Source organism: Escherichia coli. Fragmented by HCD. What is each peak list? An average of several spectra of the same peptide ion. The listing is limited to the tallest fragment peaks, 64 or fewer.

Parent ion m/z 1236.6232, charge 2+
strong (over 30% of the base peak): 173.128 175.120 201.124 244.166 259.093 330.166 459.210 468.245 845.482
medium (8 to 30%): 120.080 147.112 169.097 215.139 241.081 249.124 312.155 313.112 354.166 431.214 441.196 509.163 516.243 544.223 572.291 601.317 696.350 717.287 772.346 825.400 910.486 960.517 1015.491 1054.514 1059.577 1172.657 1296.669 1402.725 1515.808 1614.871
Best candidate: SLEELAN[Deamidated]GTFLPAIGEIDELDPK
P(correct): 90%
Lower-ranked matches: n/a
Mods: deamidation on N7
Theoretical neutral mass: 2471.2319 Da
Intensity explained: 63%
Protein match: 2-oxoglutarate dehydrogenase E1 component (sucA, P0AFG3)
Residues: 790-812
Order not shown by the fragments: S1-L2, A6-L11, P12-I14, G15-D18, E19-D21
Peak annotations: 120.080 -> F immonium, 147.112 -> y1, 169.097 -> internal PA, 173.128 -> a2, 201.124 -> b2, 241.081 -> internal EE-H2O, 244.166 -> y2, 249.124 -> internal TF, 259.093 -> internal EE, 312.155 -> b3-H2O, 330.166 -> b3, 431.214 -> a4, 441.196 -> b4-H2O, 459.210 -> b4, 468.245 -> internal PAIGE, 572.291 -> b5, 601.317 -> y5, 1015.491 -> y9, 1296.669 -> y12